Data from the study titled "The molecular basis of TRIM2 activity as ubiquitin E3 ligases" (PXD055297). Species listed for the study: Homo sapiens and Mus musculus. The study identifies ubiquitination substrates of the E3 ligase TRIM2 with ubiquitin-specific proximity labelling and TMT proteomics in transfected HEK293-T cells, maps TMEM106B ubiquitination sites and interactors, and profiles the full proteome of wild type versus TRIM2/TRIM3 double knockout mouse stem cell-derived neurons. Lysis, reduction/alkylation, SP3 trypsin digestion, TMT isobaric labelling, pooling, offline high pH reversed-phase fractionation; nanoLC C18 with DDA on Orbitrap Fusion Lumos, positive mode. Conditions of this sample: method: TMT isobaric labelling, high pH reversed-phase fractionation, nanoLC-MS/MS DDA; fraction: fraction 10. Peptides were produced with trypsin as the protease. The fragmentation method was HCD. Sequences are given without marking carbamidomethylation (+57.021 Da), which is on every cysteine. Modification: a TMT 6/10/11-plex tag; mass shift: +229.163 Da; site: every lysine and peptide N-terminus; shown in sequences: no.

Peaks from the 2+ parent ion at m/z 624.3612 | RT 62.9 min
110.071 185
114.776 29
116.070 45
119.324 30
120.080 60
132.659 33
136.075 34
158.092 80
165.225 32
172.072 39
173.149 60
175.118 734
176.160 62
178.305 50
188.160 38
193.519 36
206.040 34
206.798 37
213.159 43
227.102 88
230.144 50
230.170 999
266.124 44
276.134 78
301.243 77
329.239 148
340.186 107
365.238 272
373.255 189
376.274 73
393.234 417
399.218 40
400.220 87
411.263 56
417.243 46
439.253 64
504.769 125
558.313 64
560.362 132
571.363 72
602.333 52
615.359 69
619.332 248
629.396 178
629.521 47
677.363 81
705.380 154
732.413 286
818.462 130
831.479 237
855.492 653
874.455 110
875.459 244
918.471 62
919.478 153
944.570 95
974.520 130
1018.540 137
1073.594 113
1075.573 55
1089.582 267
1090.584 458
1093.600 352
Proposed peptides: {"YPELVLER": 0.95}
PTMs: only the fixed ones | Chemical formula: C55[13C]4H95N12[15N]O16 | Precursor mass error: -3.7 ppm | Bonds covered: 6 of 7 | Stretches of unproven order: P2-E3
Matched peaks: imm. Y at 136.08; y1-NH3 at 158.09; y1 at 175.12; whole tag at 230.17; internal-PEL at 340.19; a1 at 365.24; b1 at 393.23; y3-NH3 at 400.22; y3 at 417.24; internal-PELV at 439.25; parent-H2O²⁺ at 615.36; b3 at 619.33; y5 at 629.40; b4 at 732.41; b5 at 831.48; y7 at 855.49; b6 at 944.57; b7 at 1073.59